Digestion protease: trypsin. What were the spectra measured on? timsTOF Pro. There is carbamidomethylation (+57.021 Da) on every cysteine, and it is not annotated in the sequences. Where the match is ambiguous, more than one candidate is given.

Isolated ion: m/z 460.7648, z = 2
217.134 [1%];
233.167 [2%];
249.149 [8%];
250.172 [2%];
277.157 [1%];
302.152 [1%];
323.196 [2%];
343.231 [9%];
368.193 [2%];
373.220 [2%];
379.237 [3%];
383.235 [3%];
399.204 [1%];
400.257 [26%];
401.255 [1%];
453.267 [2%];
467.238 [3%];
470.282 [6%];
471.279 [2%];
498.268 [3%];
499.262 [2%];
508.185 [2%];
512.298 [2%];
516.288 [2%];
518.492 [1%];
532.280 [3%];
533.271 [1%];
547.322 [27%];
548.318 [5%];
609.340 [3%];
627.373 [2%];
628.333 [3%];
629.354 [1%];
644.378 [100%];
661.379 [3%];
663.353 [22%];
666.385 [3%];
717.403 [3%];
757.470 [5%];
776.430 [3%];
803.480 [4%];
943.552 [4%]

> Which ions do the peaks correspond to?
644.378 y6 | 547.322 y5 | 400.257 y4 | 343.231 y3 | 757.470 y7 | 379.237 y7++ | 383.235 y4-NH3 | 302.152 internal PFG | 277.157 b2 | 399.204 internal PFGP

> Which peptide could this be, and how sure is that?
YLPFGPVK
Certainty: confident

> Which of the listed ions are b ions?
b2.

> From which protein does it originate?
L-proline dehydrogenase (SAMN05444388_11539, A0A1M6TKJ6), residues 345 to 352 (not unique: other genes encoding it, 1).

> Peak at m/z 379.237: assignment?
m/z 379.237 corresponds to y7++, i.e. the last 7 residues (LPFGPVK), charge 2+.